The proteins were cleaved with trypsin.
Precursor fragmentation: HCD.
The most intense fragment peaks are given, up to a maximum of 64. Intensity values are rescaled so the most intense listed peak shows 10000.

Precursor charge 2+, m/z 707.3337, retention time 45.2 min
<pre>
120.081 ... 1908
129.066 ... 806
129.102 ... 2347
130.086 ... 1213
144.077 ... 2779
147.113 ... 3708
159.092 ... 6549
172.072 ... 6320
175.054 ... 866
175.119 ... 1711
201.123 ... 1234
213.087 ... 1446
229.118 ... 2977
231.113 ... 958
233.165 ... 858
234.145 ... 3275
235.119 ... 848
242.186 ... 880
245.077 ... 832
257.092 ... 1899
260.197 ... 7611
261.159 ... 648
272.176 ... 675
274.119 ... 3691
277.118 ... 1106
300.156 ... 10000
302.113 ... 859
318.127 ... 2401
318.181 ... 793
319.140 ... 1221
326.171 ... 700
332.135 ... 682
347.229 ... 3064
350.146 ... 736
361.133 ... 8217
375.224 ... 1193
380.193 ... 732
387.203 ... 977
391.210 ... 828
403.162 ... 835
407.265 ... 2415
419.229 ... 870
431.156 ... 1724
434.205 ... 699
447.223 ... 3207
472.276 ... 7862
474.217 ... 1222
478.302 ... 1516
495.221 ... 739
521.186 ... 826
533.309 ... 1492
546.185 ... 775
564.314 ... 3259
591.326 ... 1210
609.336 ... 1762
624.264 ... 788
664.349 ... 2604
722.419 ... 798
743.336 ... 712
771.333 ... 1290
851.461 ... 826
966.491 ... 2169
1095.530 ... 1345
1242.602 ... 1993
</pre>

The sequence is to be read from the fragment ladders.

With a charge of 2+, the precursor at m/z 707.3337 amounts to 1412.653 Da as a neutral molecule.

In the y series, reading runs from the C-terminus and begins at water plus a proton (19.018):
y1 147.113: +128.095 = K
y2 260.197: +113.084 = L/I
y3 375.224: +115.027 = D
y4 472.276: +97.052 = P
y5 609.336: +137.060 = H
y6 722.419: +113.083 = L/I
y7 851.461: +129.042 = E
y8 966.491: +115.030 = D
y9 1095.530: +129.039 = E
y10 1242.602: +147.072 = F
End of the y ladder to MH+: 171.06 = perhaps G + N (order unknown)

b-ion series, N-terminus onward, starting at 1.007 (a proton):
b ion 172.072: +171.065 = perhaps G + N (order unknown)
b ion 319.140: +147.068 = F

Putting the steps together: <gap 171.065>FEDELHPDLK. This is not a full sequence. L is written for L/I.

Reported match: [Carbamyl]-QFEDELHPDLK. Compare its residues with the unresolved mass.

171.065: [Carbamyl]-Q, 171.064 by calculation
The peptide's calculated mass is 1412.657 Da.

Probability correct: 0.99
Peak assignments: Imm-F (120.081); y1-H2O (129.102); y1-NH3 (130.086); a1 (144.077); y1 (147.113); b1 (172.072); y2-H2O (242.186); y2 (260.197); b2-NH3 (302.113); b2 (319.140); int. PDL (326.171); int. HPD (350.146); y3 (375.224); int. ELH (380.193); b3-NH3 (431.156); y4 (472.276); int. DELH (495.221); int. FEDE (521.186); b4-NH3 (546.185); y5-H2O (591.326); y5 (609.336); y6 (722.419); y7 (851.461); y8 (966.491); y9 (1095.530); y10 (1242.602)